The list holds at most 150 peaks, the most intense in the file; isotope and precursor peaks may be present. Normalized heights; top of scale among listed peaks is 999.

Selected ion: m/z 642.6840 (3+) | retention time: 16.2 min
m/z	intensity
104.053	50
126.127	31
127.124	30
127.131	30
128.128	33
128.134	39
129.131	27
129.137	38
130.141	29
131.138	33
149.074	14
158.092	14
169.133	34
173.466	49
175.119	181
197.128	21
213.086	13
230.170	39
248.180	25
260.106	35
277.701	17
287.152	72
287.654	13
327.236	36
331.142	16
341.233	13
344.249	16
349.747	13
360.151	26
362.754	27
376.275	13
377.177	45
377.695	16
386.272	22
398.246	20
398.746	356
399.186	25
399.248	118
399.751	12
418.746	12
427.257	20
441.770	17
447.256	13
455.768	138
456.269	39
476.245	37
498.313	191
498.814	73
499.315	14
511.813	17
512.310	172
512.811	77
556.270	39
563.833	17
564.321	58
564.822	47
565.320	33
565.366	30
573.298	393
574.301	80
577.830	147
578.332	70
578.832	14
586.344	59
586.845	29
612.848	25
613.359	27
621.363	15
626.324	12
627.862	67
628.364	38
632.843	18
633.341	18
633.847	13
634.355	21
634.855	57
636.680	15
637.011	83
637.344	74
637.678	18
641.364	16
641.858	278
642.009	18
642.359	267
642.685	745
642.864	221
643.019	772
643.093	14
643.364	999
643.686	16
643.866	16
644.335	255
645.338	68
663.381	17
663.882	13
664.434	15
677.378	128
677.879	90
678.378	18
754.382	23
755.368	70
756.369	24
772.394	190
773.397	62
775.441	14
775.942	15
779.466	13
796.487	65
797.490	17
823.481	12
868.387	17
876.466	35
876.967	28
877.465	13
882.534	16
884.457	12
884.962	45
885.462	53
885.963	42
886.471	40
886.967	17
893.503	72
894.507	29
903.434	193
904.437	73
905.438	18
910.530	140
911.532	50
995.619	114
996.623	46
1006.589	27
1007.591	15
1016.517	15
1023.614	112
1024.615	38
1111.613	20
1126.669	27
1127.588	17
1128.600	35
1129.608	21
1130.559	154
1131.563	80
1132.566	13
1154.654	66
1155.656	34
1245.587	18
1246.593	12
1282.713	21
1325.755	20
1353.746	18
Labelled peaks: y1 at 175.119; y3 at 377.177; y4 at 476.245; y5 at 573.298; y5^2+ at 287.152; y6 at 644.335; y7 at 772.394; y8 at 903.434; y9 at 1016.517; y11 at 1130.559; y12 at 1245.587; b1 at 386.272; b4^2+ at 341.233; b5 at 796.487; b5^2+ at 398.746; b6^2+ at 427.257; b7 at 910.530; b7^2+ at 455.768; b8 at 1023.614; b8^2+ at 512.310; b9 at 1154.654; b9^2+ at 577.830; b10 at 1282.713; b11 at 1353.746; b11^2+ at 677.378; b13^2+ at 775.441; b15^2+ at 876.466; y1-NH3 at 158.092; y3-NH3 at 360.151; y5-NH3 at 556.270; y6-H2O at 626.324; y7-H2O at 754.382; y7-NH3 at 755.368; y7-H2O^2+ at 377.695; b3-NH3 at 565.366; b4-NH3 at 664.434; b5-NH3 at 779.466; b6-NH3^2+ at 418.746; b7-NH3 at 893.503; b7-NH3^2+ at 447.256; b8-NH3 at 1006.589; b10-NH3^2+ at 633.341; a7 at 882.534; a8 at 995.619; a11 at 1325.755; precursor-H2O^3+ at 636.680; precursor-NH3^3+ at 637.011; precursor^3+ at 642.685; internal PV-CO at 169.133; internal PV at 197.128; internal MQ at 260.106; internal MQA at 331.142; internal PVSD at 399.186; Imm-M at 104.053; whole tag at 230.170; reporter ion at 126.127; reporter ion at 127.124; reporter ion at 127.131; reporter ion at 128.128; reporter ion at 128.134; reporter ion at 129.131; reporter ion at 129.137; reporter ion at 130.141; reporter ion at 131.138; y5^2+ isotope at 287.654; b5^2+ isotope at 399.248; b5^2+ 2nd isotope at 399.751; b7^2+ isotope at 456.269; b8^2+ isotope at 512.811; y5 isotope at 574.301; b9^2+ isotope at 578.332; b9^2+ 2nd isotope at 578.832; b10-NH3^2+ isotope at 633.847; precursor-NH3^3+ isotope at 637.344; precursor-NH3^3+ 2nd isotope at 637.678; precursor^3+ isotope at 643.019; y6 isotope at 645.338; b11^2+ isotope at 677.879; b11^2+ 2nd isotope at 678.378; y7-NH3 isotope at 756.369; y7 isotope at 773.397; b13^2+ isotope at 775.942; b5 isotope at 797.490; b15^2+ isotope at 876.967; b15^2+ 2nd isotope at 877.465; b7-NH3 isotope at 894.507; y8 isotope at 904.437; y8 2nd isotope at 905.438; b7 isotope at 911.532; a8 isotope at 996.623; b8-NH3 isotope at 1007.591; b8 isotope at 1024.615; y11 isotope at 1131.563; y11 2nd isotope at 1132.566; b9 isotope at 1155.656; y12 isotope at 1246.593
Rank 1: [+229.1629]-RPVVDGGIMQAPVSDR, confident
Elemental formula: C79[13C]4H141N24[15N]O25S
Protein: Hydrolase-like protein (CTHT_0039780, G0S4D4)
Protein positions: 150-165
Neutral mass: 1925.030 Da

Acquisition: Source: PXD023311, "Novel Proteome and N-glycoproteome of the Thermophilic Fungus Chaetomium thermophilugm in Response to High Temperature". Biological source: Thermochaetoides thermophila. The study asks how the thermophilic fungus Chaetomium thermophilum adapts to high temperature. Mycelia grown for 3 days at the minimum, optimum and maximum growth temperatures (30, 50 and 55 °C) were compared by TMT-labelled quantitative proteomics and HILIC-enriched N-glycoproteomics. Experimental condition: strain: CGMCC 3.17990; material: mycelium; medium: CCM medium; time: 3 days growth; temperature: 30, 50 and 55 °C mixed in one TMT set; fraction: 8. Proteins were digested with trypsin. The instrument in this experiment was Q Exactive Plus; ions were fragmented by HCD.